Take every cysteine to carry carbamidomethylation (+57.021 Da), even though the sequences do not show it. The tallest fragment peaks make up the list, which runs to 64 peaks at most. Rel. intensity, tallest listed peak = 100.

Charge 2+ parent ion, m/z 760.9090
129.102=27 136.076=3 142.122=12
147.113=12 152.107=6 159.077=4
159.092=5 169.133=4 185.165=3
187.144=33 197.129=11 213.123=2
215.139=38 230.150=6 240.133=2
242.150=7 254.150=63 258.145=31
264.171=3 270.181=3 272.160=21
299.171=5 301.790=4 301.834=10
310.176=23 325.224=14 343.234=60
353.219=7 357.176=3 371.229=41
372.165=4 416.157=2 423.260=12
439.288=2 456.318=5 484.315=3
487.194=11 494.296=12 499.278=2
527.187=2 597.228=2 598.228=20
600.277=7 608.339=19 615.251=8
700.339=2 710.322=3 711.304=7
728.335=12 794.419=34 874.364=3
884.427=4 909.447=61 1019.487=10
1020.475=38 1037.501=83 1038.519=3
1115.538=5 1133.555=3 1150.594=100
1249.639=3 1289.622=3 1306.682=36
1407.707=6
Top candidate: LTGVIQDWNALYK
Reliability: confident
PTMs: none
Elemental formula: C71H109N17O20
Calculated monoisotopic mass: 1519.8035 Da
Precursor mass error: -0.0 ppm
Share of listed intensity explained: 85%
Cleavages seen: 12 of 12
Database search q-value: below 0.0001
Taxon: Sordaria macrospora
Neutral mass: 1519.803 Da
Termini: one end was not made by the enzyme
Ions assigned: 129.10 [y_1-H2O] | 136.08 [Y immonium] | 147.11 [y_1] | 159.08 [TG internal] | 159.09 [W immonium] | 187.14 [a_2] | 197.13 [b_2-H2O] | 215.14 [b_2] | 240.13 [TGV-H2O internal] | 242.15 [IQ internal] | 254.15 [b_3-H2O] | 258.15 [TGV internal] | 270.18 [GVI internal] | 272.16 [b_3] | 299.17 [NAL internal] | 310.18 [y_2] | 343.23 [a_4] | 353.22 [b_4-H2O] | 357.18 [IQD internal] | 371.23 [b_4] | 372.17 [WNA internal] | 416.16 [DWN internal] | 423.26 [y_3] | 456.32 [a_5] | 484.32 [b_5] | 487.19 [DWNA internal] | 494.30 [y_4] | 608.34 [y_5] | 794.42 [y_6] | 909.45 [y_7] | 1019.49 [y_8-H2O] | 1020.48 [y_8-NH3] | 1037.50 [y_8] | 1133.56 [y_9-NH3] | 1150.59 [y_9] | 1306.68 [y_11] | 1407.71 [y_12]

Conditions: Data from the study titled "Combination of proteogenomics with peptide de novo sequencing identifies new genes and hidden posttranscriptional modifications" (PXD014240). Origin (species): Sordaria macrospora. Conditions of this sample: strain: R19027 (wild type); genotype: wild type; genome: PRJNA391581; material: mycelium; time: 7 days; medium: BMM liquid medium; method: trypsin digestion, pH 8. The digestion used trypsin.